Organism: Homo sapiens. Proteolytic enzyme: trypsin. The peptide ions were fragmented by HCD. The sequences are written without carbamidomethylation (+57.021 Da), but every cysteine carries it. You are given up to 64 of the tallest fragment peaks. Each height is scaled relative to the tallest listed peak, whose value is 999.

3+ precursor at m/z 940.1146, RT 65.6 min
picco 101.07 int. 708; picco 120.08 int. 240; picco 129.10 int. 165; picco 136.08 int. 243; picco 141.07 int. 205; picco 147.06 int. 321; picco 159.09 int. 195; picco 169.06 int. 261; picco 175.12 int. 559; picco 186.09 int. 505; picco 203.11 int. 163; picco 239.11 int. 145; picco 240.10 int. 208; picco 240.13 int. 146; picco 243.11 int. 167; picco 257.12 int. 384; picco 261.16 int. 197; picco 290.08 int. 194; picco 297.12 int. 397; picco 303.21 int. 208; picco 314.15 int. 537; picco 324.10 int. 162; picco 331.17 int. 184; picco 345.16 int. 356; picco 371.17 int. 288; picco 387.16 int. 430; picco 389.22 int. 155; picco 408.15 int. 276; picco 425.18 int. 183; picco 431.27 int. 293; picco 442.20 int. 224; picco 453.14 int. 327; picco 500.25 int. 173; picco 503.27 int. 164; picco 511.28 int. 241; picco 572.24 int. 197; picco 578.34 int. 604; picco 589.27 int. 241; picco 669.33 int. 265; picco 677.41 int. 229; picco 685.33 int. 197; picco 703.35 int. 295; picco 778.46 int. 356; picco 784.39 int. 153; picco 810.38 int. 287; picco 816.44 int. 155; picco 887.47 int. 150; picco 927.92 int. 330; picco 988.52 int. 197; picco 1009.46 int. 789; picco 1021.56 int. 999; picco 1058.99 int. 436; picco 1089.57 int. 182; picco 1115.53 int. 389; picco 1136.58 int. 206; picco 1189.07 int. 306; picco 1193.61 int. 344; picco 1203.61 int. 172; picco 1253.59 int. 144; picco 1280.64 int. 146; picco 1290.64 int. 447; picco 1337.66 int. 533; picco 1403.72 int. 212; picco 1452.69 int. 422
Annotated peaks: 175.12 [y1] | 303.21 [y2] | 431.27 [y3] | 578.34 [y4] | 677.41 [y5] | 778.46 [y6] | 1021.56 [y8] | 511.28 [y8 2+] | 1136.58 [y9] | 1193.61 [y10] | 1280.64 [y11] | 1337.66 [y12] | 669.33 [y12 2+] | 1452.69 [y13] | 927.92 [y16 2+] | 1009.46 [y17 2+] | 1058.99 [y18 2+] | 1115.53 [y19 2+] | 1189.07 [y20 2+] | 186.09 [b2] | 314.15 [b3] | 442.20 [b4] | 589.27 [b5] | 169.06 [b2-NH3] | 297.12 [b3-NH3] | 425.18 [b4-NH3] | 572.24 [b5-NH3] | 685.33 [b6-NH3] | 784.39 [b7-NH3] | 243.11 [internal-NQ] | 257.12 [internal-QQ] | 261.16 [internal-FL] | 290.08 [internal-CE] | 324.10 [internal-YC] | 389.22 [internal-QFL] | 453.14 [internal-YCE] | 101.07 [immonium Q] | 120.08 [immonium F] | 136.08 [immonium Y] | 159.09 [immonium W]
Match: ANQQFLVYCEIDGSGN[Deamidated]GWTVFQKR 0.99
Modifications: deamidation on N16
Formula: C125H184N34O39S
Intensity explained: 71%
Bonds covered: 19 of 23
From protein: Fibrinogen gamma chain (FGG, P02679)
Residues: 200-223
Organism: Homo sapiens
Neutral mass: 2817.322 Da